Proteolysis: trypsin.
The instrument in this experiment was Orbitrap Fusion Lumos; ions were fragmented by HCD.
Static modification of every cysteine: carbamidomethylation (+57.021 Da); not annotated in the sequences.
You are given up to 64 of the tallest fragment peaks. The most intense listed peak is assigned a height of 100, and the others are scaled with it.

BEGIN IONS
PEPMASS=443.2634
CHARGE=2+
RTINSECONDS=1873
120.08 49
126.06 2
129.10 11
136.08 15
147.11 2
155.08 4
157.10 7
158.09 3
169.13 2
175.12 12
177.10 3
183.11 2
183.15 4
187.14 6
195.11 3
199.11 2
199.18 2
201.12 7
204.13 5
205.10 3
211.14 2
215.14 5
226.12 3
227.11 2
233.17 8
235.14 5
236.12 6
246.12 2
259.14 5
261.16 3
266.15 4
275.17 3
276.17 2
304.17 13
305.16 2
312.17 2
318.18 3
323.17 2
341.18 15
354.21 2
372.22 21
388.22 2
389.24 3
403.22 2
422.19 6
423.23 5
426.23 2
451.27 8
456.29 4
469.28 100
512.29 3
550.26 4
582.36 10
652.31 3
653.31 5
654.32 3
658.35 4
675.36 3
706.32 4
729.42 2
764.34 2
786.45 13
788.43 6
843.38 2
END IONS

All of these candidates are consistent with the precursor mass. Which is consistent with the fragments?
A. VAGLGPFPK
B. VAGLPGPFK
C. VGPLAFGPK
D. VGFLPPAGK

D: VGFLPPAGK. Matched ions (b and y): 2 for A, 2 for B, 4 for C and 11 for D.

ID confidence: 0.99
Peak identities: 120.08 imm. F, 129.10 a2, 147.11 y1, 157.10 b2, 177.10 GF-CO internal, 183.15 LP-CO internal, 195.11 PP internal, 204.13 y2, 205.10 GF internal, 211.14 LP internal, 226.12 PAG internal, 233.17 FL-CO internal, 235.14 y5++, 261.16 FL internal, 266.15 PPA internal, 275.17 y3, 276.17 a3, 304.17 b3, 318.18 GFL internal, 323.17 PPAG internal, 354.21 y4-H2O, 372.22 y4, 469.28 y5, 582.36 y6, 729.42 y7, 786.45 y8